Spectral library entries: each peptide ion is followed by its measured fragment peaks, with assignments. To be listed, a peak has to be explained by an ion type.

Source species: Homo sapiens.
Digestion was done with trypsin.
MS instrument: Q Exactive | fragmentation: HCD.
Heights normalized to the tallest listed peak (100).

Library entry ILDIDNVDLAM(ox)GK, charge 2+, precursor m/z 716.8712
129.103; 70.12 y1-18 / 130.087; 15.54 y1-17
199.182; 100.00 a2 / 201.124; 51.07 int(LD-28)
204.135; 13.22 y2 / 227.177; 72.07 b2
229.119; 32.32 int(LD) / 342.203; 67.04 b3
422.209; 14.54 y4 / 535.293; 13.09 y5
650.314; 11.80 y6
Chance of being right: 0.99

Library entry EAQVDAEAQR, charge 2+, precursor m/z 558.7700
84.046; 93.66 Imm-E-18 / 101.072; 100.00 Imm-Q
102.056; 38.90 a1 / 157.109; 4.82 y1-18
158.093; 11.19 y1-17 / 173.093; 32.18 a2
175.120; 81.51 y1 / 183.078; 36.82 b2-18
201.088; 17.63 b2 / 286.151; 13.71 y2-17
303.178; 13.11 y2 / 311.137; 54.39 b3-18
316.115; 3.92 int(DAE) / 329.147; 11.85 b3
357.189; 4.83 y3-17 / 374.216; 29.83 y3
449.725; 23.36 y8-18^2+ / 503.260; 17.22 y4
574.297; 47.36 y5 / 689.323; 67.65 y6
788.392; 39.80 y7
Chance of being right: 0.99